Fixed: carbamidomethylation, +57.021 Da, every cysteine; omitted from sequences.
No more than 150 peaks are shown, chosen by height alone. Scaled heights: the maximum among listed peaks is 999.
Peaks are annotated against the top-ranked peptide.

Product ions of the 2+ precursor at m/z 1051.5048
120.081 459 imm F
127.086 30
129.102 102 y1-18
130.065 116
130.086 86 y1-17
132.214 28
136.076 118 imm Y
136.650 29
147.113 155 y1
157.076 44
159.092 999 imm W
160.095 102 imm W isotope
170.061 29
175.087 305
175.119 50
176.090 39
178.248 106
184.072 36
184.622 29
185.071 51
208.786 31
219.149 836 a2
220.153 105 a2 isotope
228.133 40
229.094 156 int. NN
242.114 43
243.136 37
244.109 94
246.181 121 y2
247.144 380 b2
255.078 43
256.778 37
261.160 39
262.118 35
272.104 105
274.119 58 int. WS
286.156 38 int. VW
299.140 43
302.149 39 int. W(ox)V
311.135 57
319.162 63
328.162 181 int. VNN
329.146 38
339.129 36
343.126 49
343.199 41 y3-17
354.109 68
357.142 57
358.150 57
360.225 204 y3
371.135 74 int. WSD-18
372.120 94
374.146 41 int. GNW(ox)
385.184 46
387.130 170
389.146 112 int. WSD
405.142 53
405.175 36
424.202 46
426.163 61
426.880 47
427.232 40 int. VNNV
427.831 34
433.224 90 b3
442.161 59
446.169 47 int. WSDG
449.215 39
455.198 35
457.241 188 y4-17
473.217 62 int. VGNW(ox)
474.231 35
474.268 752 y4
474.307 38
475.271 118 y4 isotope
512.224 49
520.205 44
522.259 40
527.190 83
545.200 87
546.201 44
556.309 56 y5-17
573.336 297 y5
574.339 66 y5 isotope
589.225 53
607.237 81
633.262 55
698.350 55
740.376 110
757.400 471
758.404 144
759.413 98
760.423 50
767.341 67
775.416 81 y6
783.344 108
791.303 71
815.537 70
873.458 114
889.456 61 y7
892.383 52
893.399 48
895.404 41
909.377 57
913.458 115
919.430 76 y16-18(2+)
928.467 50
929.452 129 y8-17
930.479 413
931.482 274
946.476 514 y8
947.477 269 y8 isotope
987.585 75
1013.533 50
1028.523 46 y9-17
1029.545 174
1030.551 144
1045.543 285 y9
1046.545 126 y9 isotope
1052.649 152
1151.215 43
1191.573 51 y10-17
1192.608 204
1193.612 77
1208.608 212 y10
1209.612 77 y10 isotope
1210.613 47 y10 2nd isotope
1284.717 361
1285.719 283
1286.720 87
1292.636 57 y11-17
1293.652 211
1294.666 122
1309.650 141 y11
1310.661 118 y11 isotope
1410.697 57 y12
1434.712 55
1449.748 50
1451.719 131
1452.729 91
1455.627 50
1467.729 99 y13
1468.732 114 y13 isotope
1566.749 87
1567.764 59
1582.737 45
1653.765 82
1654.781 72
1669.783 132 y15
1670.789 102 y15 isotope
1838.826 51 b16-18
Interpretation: FVWSDGTTYVGNW(ox)VNNVK, probability 90%
Elemental formula: C97H136N24O29 | Calculated monoisotopic mass: 2100.9905 Da | Error: +2.2 ppm | Bonds covered: 15 of 17 | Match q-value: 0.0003 | Neutral mass: 2100.995 Da | Residues whose order the peaks leave open: F1-V2, S4-D5

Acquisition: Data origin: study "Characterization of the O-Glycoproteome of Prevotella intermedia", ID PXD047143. The biological material was derived from Prevotella intermedia ATCC 25611 = DSM 20706. Digest: trypsin. Acquisition was done on Orbitrap Fusion Lumos.